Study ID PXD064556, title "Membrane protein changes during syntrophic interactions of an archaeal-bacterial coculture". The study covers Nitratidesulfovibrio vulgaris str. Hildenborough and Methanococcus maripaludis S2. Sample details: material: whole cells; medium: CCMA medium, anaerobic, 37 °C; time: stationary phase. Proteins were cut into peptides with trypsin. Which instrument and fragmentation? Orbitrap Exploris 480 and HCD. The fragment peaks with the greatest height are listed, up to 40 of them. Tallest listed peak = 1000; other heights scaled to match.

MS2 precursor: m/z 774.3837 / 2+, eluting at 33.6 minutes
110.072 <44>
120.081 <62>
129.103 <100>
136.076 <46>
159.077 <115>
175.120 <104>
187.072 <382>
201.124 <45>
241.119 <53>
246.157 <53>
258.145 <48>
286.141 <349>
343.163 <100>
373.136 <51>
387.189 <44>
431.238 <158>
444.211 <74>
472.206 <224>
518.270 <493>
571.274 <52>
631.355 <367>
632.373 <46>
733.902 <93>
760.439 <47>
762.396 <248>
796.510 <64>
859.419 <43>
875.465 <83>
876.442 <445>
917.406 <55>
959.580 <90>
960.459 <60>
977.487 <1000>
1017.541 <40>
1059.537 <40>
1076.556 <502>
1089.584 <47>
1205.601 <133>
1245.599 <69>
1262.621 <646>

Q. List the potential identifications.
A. DAVGEVTNMISGQAR
Match confidence: 99%

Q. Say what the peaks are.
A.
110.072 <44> [?]
120.081 <62> [?]
129.103 <100> [?]
136.076 <46> [?]
159.077 <115> [a2]
175.120 <104> [y1]
187.072 <382> [b2]
201.124 <45> [int VT]
241.119 <53> [?]
246.157 <53> [y2]
258.145 <48> [a3]
286.141 <349> [b3]
343.163 <100> [b4]
373.136 <51> [?]
387.189 <44> [int GEVT]
431.238 <158> [y4]
444.211 <74> [a5]
472.206 <224> [b5]
518.270 <493> [y5]
571.274 <52> [b6]
631.355 <367> [y6]
632.373 <46> [?]
733.902 <93> [?]
760.439 <47> [?]
762.396 <248> [y7]
796.510 <64> [?]
859.419 <43> [y8-NH3]
875.465 <83> [?]
876.442 <445> [y8]
917.406 <55> [b9]
959.580 <90> [?]
960.459 <60> [y9-NH3]
977.487 <1000> [y9]
1017.541 <40> [?]
1059.537 <40> [y10-NH3]
1076.556 <502> [y10]
1089.584 <47> [?]
1205.601 <133> [y11]
1245.599 <69> [y12-NH3]
1262.621 <646> [y12]

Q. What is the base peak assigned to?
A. The peak at m/z 977.487 belongs to y9, i.e. the last 9 residues (TNMISGQAR), charge 1+.

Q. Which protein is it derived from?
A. Chemotaxis protein CheX, putative (DVU_0302, Q72FB2, Nitratidesulfovibrio vulgaris), residues 89 to 103.

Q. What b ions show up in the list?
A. b2, b3, b4, b5, b6 and b9.